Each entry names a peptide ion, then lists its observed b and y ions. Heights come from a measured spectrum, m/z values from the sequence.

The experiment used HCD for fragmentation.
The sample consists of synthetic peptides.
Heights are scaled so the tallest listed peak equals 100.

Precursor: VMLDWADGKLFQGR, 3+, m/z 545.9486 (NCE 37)
175.119	15	y1
231.116	47	b2
232.140	19	y2
344.200	1	b3
360.199	21	y3
374.727	4	y6++
403.238	19	y7++
459.227	2	b4
460.751	18	y8++
496.270	32	y9++
507.267	78	y4
589.309	47	y10++
620.352	98	y5
638.823	2	b11++
646.823	34	y11++
703.365	23	y12++
748.446	17	y6
768.885	4	y13++
805.468	100	y7
920.495	85	y8
991.532	81	y9
1177.611	14	y10
1292.638	12	y11

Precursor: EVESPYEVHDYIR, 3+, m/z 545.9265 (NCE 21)
175.119	1	y1
229.118	8	b2
288.203	1	y2
352.180	1	y5++
358.161	1	b3
401.714	4	y6++
445.193	1	b4
451.266	1	y3
466.235	4	y7++
547.767	6	y8++
566.293	1	y4
596.293	100	y9++
639.809	46	y10++
703.352	2	y5
704.331	29	y11++
753.865	1	y12++
802.421	1	y6
834.352	1	b7
931.463	1	y7
1094.526	1	y8
1191.579	1	y9

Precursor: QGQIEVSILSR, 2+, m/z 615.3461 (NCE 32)
175.119	12	y1
186.087	15	b2
262.151	11	y2
314.146	27	b3
375.235	16	y3
427.230	2	b4
488.319	10	y4
556.273	2	b5
575.351	61	y5
674.420	66	y6
803.462	100	y7
916.546	58	y8
1044.605	17	y9
1101.626	13	y10